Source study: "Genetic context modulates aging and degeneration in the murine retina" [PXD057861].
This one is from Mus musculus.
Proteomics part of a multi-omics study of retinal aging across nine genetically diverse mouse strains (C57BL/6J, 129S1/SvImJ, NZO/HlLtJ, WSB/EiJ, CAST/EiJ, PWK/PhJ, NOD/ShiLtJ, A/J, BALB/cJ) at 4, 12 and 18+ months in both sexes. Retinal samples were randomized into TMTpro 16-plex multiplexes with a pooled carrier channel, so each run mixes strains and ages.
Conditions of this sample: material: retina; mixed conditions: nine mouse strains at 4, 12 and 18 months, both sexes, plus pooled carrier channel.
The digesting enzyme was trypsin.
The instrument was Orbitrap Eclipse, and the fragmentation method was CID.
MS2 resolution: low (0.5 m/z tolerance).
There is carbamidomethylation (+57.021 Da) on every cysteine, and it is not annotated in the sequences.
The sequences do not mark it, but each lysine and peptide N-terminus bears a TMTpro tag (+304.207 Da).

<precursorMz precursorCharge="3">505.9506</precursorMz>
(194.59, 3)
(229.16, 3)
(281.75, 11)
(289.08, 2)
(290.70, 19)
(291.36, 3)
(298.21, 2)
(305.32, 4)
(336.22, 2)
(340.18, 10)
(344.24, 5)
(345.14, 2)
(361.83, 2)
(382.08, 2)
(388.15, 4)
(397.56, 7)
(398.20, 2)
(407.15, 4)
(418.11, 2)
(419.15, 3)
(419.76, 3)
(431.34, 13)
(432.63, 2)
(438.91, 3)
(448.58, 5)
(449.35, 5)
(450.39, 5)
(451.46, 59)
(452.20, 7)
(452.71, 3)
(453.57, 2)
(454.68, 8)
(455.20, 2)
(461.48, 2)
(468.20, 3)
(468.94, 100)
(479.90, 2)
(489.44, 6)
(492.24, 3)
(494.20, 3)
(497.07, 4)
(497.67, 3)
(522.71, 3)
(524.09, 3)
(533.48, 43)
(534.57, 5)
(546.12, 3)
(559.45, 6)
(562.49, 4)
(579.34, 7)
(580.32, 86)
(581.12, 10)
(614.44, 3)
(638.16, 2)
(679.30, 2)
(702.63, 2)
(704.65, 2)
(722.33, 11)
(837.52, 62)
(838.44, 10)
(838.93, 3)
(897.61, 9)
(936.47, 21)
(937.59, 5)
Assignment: SGCLDVEK
Certainty: 0.99
Could also be: none in contention
Calculated mass: 1514.8260 Da | Error: +2.6 ppm | Matched intensity: 70% | Backbone bonds with an ion: 5 of 7 | Species: Mus musculus | Neutral mass: 1514.830 Da
Assignments: 451.46 y1, 580.32 y2, 290.70 y2²⁺, 340.18 y3²⁺, 449.35 b2, 722.33 b4, 837.52 b5, 936.47 b6, 468.94 b6²⁺, 533.48 b7²⁺, 431.34 b2-H2O, 838.44 b5 13C, 937.59 b6 13C